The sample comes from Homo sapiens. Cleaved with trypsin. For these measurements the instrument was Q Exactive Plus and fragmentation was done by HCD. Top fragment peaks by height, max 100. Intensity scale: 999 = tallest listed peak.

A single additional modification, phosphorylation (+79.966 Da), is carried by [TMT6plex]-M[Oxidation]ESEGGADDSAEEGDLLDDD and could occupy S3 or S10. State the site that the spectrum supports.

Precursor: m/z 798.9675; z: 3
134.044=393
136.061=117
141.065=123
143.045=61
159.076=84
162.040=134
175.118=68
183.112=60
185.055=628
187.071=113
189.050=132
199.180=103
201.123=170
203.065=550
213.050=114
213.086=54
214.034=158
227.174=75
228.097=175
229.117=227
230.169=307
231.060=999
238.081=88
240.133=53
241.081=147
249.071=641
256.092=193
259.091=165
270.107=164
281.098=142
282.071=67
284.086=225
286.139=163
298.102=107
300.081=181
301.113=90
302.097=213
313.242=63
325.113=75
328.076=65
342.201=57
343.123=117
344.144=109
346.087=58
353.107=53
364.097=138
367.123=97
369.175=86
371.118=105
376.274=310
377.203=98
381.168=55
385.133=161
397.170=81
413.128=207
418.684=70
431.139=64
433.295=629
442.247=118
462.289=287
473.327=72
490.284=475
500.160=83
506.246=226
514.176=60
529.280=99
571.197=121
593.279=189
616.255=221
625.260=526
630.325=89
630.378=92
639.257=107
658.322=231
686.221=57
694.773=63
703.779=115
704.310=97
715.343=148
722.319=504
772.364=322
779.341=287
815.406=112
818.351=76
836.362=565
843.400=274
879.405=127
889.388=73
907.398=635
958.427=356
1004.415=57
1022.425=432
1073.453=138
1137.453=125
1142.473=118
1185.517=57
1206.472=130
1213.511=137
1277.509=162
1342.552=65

Checked against b4 at 722.319, b6 at 836.362 and b7 at 907.398: S10 fits, no fit for S3. The peptide is [TMT6plex]-M[Oxidation]ESEGGADDS[Phospho]AEEGDLLDDD; the site is S10.

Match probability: 99%
Fragment ions:
m/z 134.04: y1
m/z 230.17: whole tag
m/z 231.06: y2-H2O
m/z 249.07: y2
m/z 286.14: int GDL
m/z 301.11: int GGAD
m/z 302.10: int ADD
m/z 342.20: int DLL
m/z 344.14: int LDD
m/z 346.09: y3-H2O
m/z 364.10: y3
m/z 377.20: b1
m/z 431.14: int EEGD
m/z 442.25: b2-CH4SO
m/z 506.25: b2
m/z 529.28: b3-CH4SO
m/z 593.28: b3
m/z 658.32: b4-CH4SO
m/z 704.31: b4-H2O
m/z 715.34: b5-CH4SO
m/z 722.32: b4
m/z 772.36: b6-CH4SO
m/z 779.34: b5
m/z 818.35: b6-H2O
m/z 836.36: b6
m/z 843.40: b7-CH4SO
m/z 879.41: a7
m/z 889.39: b7-H2O
m/z 907.40: b7
m/z 958.43: b8-CH4SO
m/z 1004.42: b8-H2O
m/z 1022.43: b8
m/z 1073.45: b9-CH4SO
m/z 1137.45: b9
m/z 1206.47: b10-H3PO4
m/z 1277.51: b11-H3PO4